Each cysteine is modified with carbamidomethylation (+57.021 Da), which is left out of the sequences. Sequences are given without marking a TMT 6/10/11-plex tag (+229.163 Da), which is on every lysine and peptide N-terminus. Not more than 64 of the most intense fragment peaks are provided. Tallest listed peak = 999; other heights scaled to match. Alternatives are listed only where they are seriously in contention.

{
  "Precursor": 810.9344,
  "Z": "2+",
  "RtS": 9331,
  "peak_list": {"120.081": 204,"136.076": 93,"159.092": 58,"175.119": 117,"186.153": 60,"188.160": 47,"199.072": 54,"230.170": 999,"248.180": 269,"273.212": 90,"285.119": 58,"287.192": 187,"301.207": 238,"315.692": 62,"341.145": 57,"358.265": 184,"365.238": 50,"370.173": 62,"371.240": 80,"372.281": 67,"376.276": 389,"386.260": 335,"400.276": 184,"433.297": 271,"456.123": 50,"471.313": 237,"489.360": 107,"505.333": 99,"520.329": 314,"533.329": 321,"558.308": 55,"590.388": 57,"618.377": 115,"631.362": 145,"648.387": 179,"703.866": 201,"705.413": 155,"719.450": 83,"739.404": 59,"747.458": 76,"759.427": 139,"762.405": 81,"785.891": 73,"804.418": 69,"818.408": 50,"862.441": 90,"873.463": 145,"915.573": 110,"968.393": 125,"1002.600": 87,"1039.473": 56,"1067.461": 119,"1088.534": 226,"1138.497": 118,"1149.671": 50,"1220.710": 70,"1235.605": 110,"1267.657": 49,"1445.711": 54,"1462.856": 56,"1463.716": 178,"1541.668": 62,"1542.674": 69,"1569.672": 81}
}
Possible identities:
1) GVFPENFTERVP (secure)
Monoisotopic mass: 1619.8510 Da
Share of listed intensity explained: 39%
Cleavages seen: 7 of 11
Protein match: Myc box-dependent-interacting protein 1 (BIN1, O00499)
Neutral mass: 1619.854 Da
Order not fixed by the main ion series: P4-E5, F7-E9, V11-P12
Ion assignments: 230.17: whole tag; 386.26: b2; 533.33: b3; 1088.53: y9; 120.08: immonium F; 703.87: b10++; 287.19: b1; 358.27: a2; 873.46: b6; 759.43: b5; 1235.61: y10; 505.33: a3; 862.44: y7; 371.24: y3; 341.15: int(PEN)
Apparently also in the isolation window: AVAFSPVTELK (2+), giving 376.28: y1; 400.28: b2; 471.31: b3; 489.36: y2; 618.38: b4; 705.41: b5; 719.45: y4; 915.57: y6; 1002.60: y7; 1149.67: y8; 1220.71: y9

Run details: Material from Homo sapiens was analysed. Sample details: material: lung tissue; clinical group: never-smoker lung adenocarcinoma without EGFR or ALK alteration; extract: tryptic peptides, high-pH reversed-phase fraction, global proteome; fraction: 16. Proteolysis: trypsin. Mass spectrometer: Q Exactive. Fragmentation method: HCD.